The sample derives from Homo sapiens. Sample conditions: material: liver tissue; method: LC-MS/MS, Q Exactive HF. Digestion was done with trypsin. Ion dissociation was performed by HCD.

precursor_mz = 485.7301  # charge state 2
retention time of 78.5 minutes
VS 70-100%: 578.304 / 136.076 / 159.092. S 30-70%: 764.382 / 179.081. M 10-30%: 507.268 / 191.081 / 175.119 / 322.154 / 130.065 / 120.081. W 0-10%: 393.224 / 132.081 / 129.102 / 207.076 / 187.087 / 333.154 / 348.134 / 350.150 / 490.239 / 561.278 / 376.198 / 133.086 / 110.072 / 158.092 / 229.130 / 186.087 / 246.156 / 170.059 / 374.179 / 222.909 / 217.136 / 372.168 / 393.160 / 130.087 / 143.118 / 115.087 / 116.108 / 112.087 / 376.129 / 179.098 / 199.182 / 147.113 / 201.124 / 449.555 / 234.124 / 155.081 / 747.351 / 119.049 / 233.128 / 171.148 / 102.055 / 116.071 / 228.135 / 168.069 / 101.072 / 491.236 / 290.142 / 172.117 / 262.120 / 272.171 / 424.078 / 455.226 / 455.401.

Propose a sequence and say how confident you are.
  (carb)-YWANFAR - 0.99

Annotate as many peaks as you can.
y1 = 175.119; y2 = 246.156; y3 = 393.224; y4 = 507.268; y5 = 578.304; y6 = 764.382; b1 = 207.076; b2 = 393.160; y1-NH3 = 158.092; y2-NH3 = 229.130; y3-NH3 = 376.198; y4-NH3 = 490.239; y5-NH3 = 561.278; y6-NH3 = 747.351; y6-NH3 2+ = 374.179; a1 = 179.081; int AN = 186.087; int NF-CO = 234.124; int NF = 262.120; int ANF = 333.154; int WAN = 372.168; Imm-R-NH3 = 112.087; Imm-F = 120.081; Imm-Y = 136.076; Imm-W = 159.092

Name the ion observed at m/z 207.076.
Peak m/z 207.076 -> b1: the first residue (Y), charge 1+.

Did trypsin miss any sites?
None present.

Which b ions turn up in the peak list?
b1 and b2.

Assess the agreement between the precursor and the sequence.
Calc. m/z 485.7301, error -0.1 ppm.